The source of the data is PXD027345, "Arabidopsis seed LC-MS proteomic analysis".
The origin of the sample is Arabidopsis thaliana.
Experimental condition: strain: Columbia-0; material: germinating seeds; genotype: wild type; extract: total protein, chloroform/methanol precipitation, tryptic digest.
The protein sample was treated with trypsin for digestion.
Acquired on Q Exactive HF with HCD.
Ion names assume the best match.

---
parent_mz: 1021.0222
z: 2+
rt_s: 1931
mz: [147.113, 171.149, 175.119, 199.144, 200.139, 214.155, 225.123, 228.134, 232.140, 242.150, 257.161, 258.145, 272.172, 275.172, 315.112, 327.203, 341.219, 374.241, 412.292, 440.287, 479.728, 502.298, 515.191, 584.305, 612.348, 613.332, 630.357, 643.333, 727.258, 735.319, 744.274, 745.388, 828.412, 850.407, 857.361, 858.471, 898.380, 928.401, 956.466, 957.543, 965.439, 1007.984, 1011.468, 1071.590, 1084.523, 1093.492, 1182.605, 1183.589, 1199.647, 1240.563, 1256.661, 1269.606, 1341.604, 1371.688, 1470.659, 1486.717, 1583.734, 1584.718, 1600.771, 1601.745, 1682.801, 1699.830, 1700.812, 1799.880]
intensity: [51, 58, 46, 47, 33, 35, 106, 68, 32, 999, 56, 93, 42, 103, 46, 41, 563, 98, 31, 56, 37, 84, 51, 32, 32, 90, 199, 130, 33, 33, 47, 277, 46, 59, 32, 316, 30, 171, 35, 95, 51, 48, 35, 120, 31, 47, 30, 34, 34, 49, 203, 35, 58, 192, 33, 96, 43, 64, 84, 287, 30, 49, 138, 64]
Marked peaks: 147.113 is y(1) | 275.172 is y(2) | 374.241 is y(3) | 502.298 is y(4) | 630.357 is y(5) | 745.388 is y(6) | 858.471 is y(7) | 957.543 is y(8) | 1071.590 is y(9) | 1199.647 is y(10) | 1256.661 is y(11) | 1371.688 is y(12) | 1486.717 is y(13) | 1601.745 is y(14) | 1700.812 is y(15) | 1799.880 is y(16) | 242.150 is b(2) | 341.219 is b(3) | 440.287 is b(4) | 257.161 is y(2)-18 | 258.145 is y(2)-17 | 613.332 is y(5)-17 | 1182.605 is y(10)-17 | 1583.734 is y(14)-18 | 1584.718 is y(14)-17 | 1682.801 is y(15)-18 | 225.123 is b(2)-17 | 214.155 is a(2) | 412.292 is a(4) | 171.149 is internal VV-28 | 199.144 is internal VV | 200.139 is internal QV-28 | 228.134 is internal QV | 327.203 is internal QVV
Best match: IQVVN[+0.9840]DN[+0.9840]GQNVLDQQVQK
Probability correct: 95%
Calculated mass: 2040.0124 Da | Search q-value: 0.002 | Neutral mass: 2040.030 Da